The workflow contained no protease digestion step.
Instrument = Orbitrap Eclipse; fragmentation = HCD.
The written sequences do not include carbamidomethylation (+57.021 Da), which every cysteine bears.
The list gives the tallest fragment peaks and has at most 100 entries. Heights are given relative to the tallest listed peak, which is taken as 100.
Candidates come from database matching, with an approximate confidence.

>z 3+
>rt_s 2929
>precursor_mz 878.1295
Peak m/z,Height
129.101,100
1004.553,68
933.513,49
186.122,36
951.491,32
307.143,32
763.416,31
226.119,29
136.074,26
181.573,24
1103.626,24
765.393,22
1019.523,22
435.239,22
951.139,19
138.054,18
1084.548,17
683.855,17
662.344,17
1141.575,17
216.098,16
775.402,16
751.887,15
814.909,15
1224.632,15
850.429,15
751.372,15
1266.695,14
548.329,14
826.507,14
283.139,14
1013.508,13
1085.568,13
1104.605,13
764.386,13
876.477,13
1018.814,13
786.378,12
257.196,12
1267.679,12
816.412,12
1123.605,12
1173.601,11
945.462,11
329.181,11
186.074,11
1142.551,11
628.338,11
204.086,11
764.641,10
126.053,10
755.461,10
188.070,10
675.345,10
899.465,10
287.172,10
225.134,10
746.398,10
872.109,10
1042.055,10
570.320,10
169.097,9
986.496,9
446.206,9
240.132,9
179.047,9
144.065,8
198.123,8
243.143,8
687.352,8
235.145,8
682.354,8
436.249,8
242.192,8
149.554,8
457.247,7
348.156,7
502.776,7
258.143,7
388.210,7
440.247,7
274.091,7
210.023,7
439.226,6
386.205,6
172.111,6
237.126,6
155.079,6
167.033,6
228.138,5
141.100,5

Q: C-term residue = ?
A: Cysteine [C].

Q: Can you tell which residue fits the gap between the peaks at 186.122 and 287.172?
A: Difference 101.050, in line with threonine (T) (residue mass 101.048).

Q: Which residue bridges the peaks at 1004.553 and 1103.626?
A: It works out to 99.073, which fits valine (V) (residue mass 99.068).

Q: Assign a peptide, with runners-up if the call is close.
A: GKTTYEKYLGPQYVAGITNLKKC [99%]

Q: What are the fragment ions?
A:
y1 179.05
y2 307.14
y3 435.24
y4 548.33
y6 763.42
y8 933.51
y9 1004.55
y9^2 502.78
y10 1103.63
y11 1266.70
y13^2 746.40
y20^2 1173.60
b2 186.12
b3 287.17
b9 1084.55
b10 1141.58
b12^2 683.86
b13^2 765.39
b14^2 814.91
b15^2 850.43
b2-NH3 169.10
b12-NH3^2 675.35
internal-GPQ 283.14
internal-ITN 329.18
immonium Y 136.07

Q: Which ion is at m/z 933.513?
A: Assignment for m/z 933.513: y8, i.e. the last 8 residues (GITNLKKC), charge 1+.

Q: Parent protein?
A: Lactotransferrin (LTF, P02788), residues 674 to 696.

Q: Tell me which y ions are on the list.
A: y1, y2, y3, y4, y6, y8, y9, y10, y11, y13 and y20.